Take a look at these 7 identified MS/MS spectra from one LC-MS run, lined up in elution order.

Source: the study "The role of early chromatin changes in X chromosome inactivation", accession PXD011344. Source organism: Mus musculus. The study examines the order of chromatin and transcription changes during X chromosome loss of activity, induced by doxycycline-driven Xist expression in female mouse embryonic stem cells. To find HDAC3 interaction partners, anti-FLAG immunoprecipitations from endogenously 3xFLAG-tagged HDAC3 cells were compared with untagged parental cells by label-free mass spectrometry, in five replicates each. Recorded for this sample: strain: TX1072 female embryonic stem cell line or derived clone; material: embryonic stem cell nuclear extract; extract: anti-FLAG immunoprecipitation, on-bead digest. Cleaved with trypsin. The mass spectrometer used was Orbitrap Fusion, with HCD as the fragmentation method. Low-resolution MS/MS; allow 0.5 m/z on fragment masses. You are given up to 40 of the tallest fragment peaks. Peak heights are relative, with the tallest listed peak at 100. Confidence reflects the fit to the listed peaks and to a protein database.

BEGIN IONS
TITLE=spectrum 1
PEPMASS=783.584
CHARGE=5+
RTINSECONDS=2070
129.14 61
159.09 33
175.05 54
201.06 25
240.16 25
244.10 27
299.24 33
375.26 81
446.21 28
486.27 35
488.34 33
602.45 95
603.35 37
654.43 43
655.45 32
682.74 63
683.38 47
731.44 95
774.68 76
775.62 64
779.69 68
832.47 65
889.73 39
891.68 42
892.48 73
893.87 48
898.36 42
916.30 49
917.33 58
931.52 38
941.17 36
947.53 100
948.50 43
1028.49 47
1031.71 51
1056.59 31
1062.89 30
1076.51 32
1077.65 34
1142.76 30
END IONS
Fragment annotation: [(175.05, "y1 +R"), (375.26, "y3 +TV"), (488.34, "y4 +L"), (602.45, "y5 +N"), (731.44, "y6 +E"), (832.47, "y7 +T"), (947.53, "y8 +D"), (1076.51, "y9 +E"), (1062.89, "y29+++"), (299.24, "b3 +IGQ"), (1028.49, "b29+++"), (603.35, "y5 M+1"), (948.50, "y8 M+1")]
Match: IGQQEGDAISERPKPGEKVEELSSGTDEDTENLTVR
How sure: 0.90
Elemental formula: C161H265N47O66
Protein match: LINE-1 type transposase domain-containing protein 1 (L1td1, Q587J6)
Protein's organism: Mus musculus
Neutral mass: 3912.884 Da

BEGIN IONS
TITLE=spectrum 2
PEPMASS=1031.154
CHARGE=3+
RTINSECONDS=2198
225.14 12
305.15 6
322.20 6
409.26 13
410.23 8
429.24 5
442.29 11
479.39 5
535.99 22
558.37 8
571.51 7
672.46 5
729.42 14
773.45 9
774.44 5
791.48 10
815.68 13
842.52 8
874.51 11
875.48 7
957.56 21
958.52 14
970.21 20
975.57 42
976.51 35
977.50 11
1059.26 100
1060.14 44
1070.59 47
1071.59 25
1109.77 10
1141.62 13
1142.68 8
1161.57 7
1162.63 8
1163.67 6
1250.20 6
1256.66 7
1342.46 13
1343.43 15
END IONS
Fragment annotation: [(305.15, "y3 +SAK"), (442.29, "y4 +H"), (729.42, "y7 +STV"), (842.52, "y8 +L"), (1070.59, "y10 +PM"), (535.99, "y10++"), (1141.62, "y11 +A"), (571.51, "y11++"), (1059.26, "y21++"), (1109.77, "y22++ +T"), (1250.20, "y25++ +PIA"), (1342.46, "y27++ +PS"), (970.21, "y29+++ +HS"), (322.20, "b3 +SPH"), (409.26, "b4 +S"), (874.51, "b9"), (975.57, "b10 +T"), (957.56, "b10-H2O"), (875.48, "b9 M+1"), (958.52, "b10-H2O M+1"), (1071.59, "y10 M+1"), (1142.68, "y11 M+1")]
Match: SPHSPSPIATPPSQSSSCSDAPMLSTVHSAK
How sure: 0.90
Elemental formula: C129H207N37O47S2
Protein match: Bcl-2-associated transcription factor 1 (Bclaf1, Q8K019)
Protein's organism: Mus musculus
Neutral mass: 3090.440 Da

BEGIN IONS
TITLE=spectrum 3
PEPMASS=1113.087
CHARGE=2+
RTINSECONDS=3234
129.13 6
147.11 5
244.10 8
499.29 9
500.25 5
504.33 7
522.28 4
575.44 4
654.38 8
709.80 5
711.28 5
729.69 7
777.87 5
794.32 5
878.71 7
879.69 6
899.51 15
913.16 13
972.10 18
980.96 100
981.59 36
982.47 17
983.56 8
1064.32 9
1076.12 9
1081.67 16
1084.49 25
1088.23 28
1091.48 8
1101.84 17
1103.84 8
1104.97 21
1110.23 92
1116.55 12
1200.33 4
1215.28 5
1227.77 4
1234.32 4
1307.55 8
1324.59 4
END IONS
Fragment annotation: [(147.11, "y1 +K"), (244.10, "y2 +P"), (504.33, "y4 +PY"), (575.44, "y5 +A"), (1116.55, "y10"), (711.28, "b7"), (899.51, "b9 +ST"), (129.13, "y1-H2O"), (1091.48, "b11-H2O"), (499.29, "a5"), (1081.67, "a11"), (1104.97, "parent-NH3++")]
Match: ARTPTLASTPIPPMSEAPYPK
How sure: 0.90
Elemental formula: C100H161N25O30S
Protein match: Nestin (Nes, Q6P5H2)
Protein's organism: Mus musculus
Neutral mass: 2224.159 Da

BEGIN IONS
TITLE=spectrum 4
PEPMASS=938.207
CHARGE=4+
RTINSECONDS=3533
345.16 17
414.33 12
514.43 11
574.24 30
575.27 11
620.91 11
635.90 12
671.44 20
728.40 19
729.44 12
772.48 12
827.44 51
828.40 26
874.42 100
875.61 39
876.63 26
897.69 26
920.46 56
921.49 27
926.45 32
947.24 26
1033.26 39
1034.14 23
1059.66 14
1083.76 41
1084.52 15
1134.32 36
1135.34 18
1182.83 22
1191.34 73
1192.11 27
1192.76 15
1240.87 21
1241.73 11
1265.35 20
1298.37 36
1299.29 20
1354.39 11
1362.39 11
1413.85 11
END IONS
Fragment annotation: [(671.44, "y6"), (772.48, "y7 +T"), (897.69, "y15++"), (947.24, "y16++ +V"), (1033.26, "y18++ +TA"), (1083.76, "y19++ +T"), (1134.32, "y20++ +T"), (1191.34, "y21++ +N"), (1240.87, "y22++ +V"), (1298.37, "y23++ +D"), (1362.39, "y24++ +Q"), (1059.66, "y29+++"), (574.24, "b6"), (728.40, "b8 +PG"), (827.44, "b9 +V"), (414.33, "b9++"), (926.45, "b10 +V"), (514.43, "b11++ +T"), (635.90, "b13++ +QD"), (920.46, "b19-H2O++"), (575.27, "b6 M+1"), (828.40, "b9 M+1")]
Match: GGKESDPGVVTQDVNTTTAVLQNENEYMTPVRDGK
How sure: 0.90
Elemental formula: C156H253N45O60S
Protein match: Non-SMC condensin I complex, subunit G (Ncapg, E9PWG6)
Protein's organism: Mus musculus
Neutral mass: 3748.799 Da

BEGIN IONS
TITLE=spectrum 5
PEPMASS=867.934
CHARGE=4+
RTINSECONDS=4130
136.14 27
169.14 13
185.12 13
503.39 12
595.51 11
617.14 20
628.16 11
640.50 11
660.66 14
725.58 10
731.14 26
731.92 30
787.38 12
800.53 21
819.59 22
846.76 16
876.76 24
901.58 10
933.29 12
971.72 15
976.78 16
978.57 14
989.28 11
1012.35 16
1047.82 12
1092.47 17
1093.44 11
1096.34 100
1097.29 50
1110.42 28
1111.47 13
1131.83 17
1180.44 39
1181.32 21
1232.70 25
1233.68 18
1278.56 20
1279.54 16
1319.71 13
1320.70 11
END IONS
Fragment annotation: [(800.53, "y7"), (901.58, "y8 +T"), (1232.70, "y11 +PSF"), (1319.71, "y12 +S"), (660.66, "y12++"), (876.76, "y16++"), (933.29, "y17++ +I"), (976.78, "y18++ +S"), (1012.35, "y19++ +A"), (1047.82, "y20++ +A"), (1096.34, "y21++ +P"), (731.14, "y21+++"), (1131.83, "y22++ +A"), (1180.44, "y23++ +P"), (787.38, "y23+++"), (185.12, "b2 +SP"), (1110.42, "b12"), (1278.56, "b14 +PA"), (1092.47, "b12-H2O"), (1111.47, "b12 M+1"), (1233.68, "y11 M+1"), (1279.54, "b14 M+1"), (1320.70, "y12 M+1")]
Match: SPAPMHGGNSSSPAPAASITSMLSPSFTPTSVIRK
How sure: 0.90
Elemental formula: C149H242N42O49S2
Protein match: Eukaryotic translation initiation factor 4E transporter (Eif4enif1, Q9EST3)
Protein's organism: Mus musculus
Neutral mass: 3467.707 Da

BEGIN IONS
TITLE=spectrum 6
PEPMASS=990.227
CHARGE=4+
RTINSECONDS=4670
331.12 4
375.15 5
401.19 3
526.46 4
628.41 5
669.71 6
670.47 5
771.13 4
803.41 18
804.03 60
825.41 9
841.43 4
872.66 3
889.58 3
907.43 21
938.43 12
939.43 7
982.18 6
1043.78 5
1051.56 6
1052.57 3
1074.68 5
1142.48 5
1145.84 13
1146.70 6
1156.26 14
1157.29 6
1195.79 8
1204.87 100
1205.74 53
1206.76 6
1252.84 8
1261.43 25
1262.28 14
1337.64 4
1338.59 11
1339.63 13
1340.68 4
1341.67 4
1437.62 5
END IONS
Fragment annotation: [(375.15, "y3 +EAR"), (1156.26, "y20++"), (771.13, "y20+++"), (1204.87, "y21++ +P"), (803.41, "y21+++"), (1261.43, "y22++ +L"), (841.43, "y22+++"), (1339.63, "y24++ +GV"), (825.41, "b7"), (938.43, "b8 +I"), (1051.56, "b9 +L"), (526.46, "b9++"), (1338.59, "b12 +DDG"), (1437.62, "b13 +V"), (939.43, "b8 M+1"), (1052.57, "b9 M+1")]
Match: RTYSSDDILDDGVLPPTVTLSETSYQSERLEDEAR
How sure: 0.90
Elemental formula: C167H265N45O66
Protein match: LIM domain only 7 (Lmo7, A0AAQ4VMW3)
Protein's organism: Mus musculus
Neutral mass: 3956.879 Da

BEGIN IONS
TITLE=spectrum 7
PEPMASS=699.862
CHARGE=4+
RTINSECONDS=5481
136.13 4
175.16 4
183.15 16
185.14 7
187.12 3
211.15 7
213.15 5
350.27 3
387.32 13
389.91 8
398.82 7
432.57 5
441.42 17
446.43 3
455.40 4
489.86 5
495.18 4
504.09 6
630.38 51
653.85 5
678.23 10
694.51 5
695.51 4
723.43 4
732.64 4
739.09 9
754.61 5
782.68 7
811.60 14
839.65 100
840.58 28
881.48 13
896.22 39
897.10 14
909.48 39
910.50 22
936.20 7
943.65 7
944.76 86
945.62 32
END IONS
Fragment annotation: [(175.16, "y1 +R"), (653.85, "y11++"), (739.09, "y13++ +GL"), (782.68, "y14++ +S"), (839.65, "y16++ +GG"), (896.22, "y17++ +L"), (944.76, "y18++ +P"), (630.38, "y18+++"), (187.12, "b2 +AD"), (398.82, "b9++"), (909.48, "b10 +L"), (455.40, "b10++"), (811.60, "b18++"), (881.48, "a10"), (910.50, "b10 M+1")]
Match: ADAGRGNGPLPLGGSGLMEEMSALLARR
How sure: 0.90
Elemental formula: C116H198N38O38S2
Protein match: Protein enabled homolog (Enah, Q03173)
Protein's organism: Mus musculus
Neutral mass: 2795.419 Da